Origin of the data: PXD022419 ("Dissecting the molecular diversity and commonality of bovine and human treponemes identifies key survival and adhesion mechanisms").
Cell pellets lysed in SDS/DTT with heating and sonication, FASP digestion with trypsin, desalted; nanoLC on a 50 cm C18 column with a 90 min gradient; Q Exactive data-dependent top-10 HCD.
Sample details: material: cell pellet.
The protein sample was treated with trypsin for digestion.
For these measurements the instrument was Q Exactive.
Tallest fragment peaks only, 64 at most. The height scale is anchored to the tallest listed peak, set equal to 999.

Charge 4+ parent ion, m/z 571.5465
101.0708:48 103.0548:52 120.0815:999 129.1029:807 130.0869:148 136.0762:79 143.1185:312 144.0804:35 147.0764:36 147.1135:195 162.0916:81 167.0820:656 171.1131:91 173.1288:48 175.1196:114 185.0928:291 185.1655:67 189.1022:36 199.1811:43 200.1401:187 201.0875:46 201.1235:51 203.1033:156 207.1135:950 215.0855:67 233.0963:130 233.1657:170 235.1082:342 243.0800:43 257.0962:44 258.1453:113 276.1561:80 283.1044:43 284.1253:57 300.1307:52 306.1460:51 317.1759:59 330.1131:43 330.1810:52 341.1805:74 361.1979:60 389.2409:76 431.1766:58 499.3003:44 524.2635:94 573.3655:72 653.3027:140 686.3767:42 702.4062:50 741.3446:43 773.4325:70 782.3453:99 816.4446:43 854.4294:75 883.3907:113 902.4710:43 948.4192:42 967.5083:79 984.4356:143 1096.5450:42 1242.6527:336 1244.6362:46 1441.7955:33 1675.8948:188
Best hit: EMSFISFAKPDKEAEALLEK
Estimated probability: 0.99
Mods: none; Molecular formula: C103H163N23O33S; Monoisotopic mass: 2282.1504 Da; Error: +2.8 ppm; Explained intensity: 38%; Precursor neutral mass: 2282.157 Da
Peak labels:
- y1, 147.1135
- y2, 276.1561
- y3, 389.2409
- y5, 573.3655
- y6, 702.4062
- y11, 1242.6527
- y13, 1441.7955
- y15, 1675.8948
- y1-18, 129.1029
- y1-17, 130.0869
- y2-18, 258.1453
- b2-18, 243.0800
- b3-18, 330.1131
- a2, 233.0963
- internal-SFA, 306.1460
- internal-KPD, 341.1805
- imm. F, 120.0815